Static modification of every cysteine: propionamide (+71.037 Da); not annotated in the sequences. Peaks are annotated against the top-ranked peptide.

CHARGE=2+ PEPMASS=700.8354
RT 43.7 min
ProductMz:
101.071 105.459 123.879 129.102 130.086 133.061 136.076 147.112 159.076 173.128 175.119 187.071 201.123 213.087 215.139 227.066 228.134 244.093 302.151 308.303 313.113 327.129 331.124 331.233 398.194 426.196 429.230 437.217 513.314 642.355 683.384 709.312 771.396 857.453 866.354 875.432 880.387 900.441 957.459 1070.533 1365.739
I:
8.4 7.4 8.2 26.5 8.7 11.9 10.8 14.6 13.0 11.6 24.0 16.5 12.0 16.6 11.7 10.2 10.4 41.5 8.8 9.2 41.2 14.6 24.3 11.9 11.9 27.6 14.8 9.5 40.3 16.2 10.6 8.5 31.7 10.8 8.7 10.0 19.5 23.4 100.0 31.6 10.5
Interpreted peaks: 175.119: y1 +R; 513.314: y4 +PQL; 642.355: y5 +E; 771.396: y6 +E; 900.441: y7 +E; 957.459: y8 +G; 187.071: b2 +DA; 244.093: b3 +G; 331.124: b4 +S; 313.113: b4-18; 426.196: b5-18; 159.076: a2; 173.128: int(SL-28); 201.123: int(SL); 101.071: immonium Q
Ranking:
1. DAGSLGEEEPQLR 99%
Chemical formula: C57H93N17O24
Monoisotopic mass: 1399.6579 Da
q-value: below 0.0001
From protein: Synaptotagmin-like protein 2 (SYTL2, A0AAA9SA75)
Residues: 678-690
Species: Bos taurus
Residues whose order the peaks leave open: D1-A2, P10-L12

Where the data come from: Organism: Bos taurus. Recorded for this sample: strain: German Holstein; material: kidney cortex and medulla; medium: total mixed ration, 15% crude protein. The digest was prepared with trypsin. The data come from Q Exactive HF.